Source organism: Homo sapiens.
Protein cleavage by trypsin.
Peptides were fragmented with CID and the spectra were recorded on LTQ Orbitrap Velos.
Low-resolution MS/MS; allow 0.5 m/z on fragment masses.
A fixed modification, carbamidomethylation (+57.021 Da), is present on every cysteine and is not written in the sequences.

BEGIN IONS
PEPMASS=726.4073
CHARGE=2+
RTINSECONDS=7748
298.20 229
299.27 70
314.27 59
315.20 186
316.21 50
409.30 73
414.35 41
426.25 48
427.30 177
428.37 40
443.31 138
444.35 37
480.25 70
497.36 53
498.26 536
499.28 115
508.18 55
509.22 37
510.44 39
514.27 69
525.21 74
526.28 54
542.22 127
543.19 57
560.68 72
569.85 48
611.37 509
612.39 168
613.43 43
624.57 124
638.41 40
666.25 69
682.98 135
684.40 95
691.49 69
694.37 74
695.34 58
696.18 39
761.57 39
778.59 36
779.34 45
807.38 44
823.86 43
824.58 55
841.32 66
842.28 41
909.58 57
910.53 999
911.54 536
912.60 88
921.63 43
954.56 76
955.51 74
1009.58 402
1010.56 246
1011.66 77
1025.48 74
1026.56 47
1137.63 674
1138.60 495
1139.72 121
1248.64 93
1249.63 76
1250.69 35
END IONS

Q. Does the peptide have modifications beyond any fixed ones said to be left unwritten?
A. Yes. Modification(s): a heavy SILAC label on R11.

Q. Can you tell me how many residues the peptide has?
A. Number of residues: 11.

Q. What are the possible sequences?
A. WQQVWLLALER(+10.01)
Estimated confidence: 99%
Not ruled out: none

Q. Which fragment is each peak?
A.
y2 314.27
y3 427.30
y4 498.26
y5 611.37
y7 910.53
y8 1009.58
y9 1137.63
b2 315.20
b3 443.31
b4 542.22
b6 841.32
b7 954.56
b8 1025.48
y3-H2O 409.30
y4-H2O 480.25
y10-NH3 1248.64
y10-H2O²⁺ 624.57
b2-NH3 298.20
b3-NH3 426.25
b4-NH3 525.21
a4 514.27
y3+i 428.37
b3+i 444.35
y4+i 499.28
b4+i 543.19
y5+i 612.39
b6+i 842.28
y7+i 911.54
y8+i 1010.56
b8+i 1026.56

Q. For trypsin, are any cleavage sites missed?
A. None.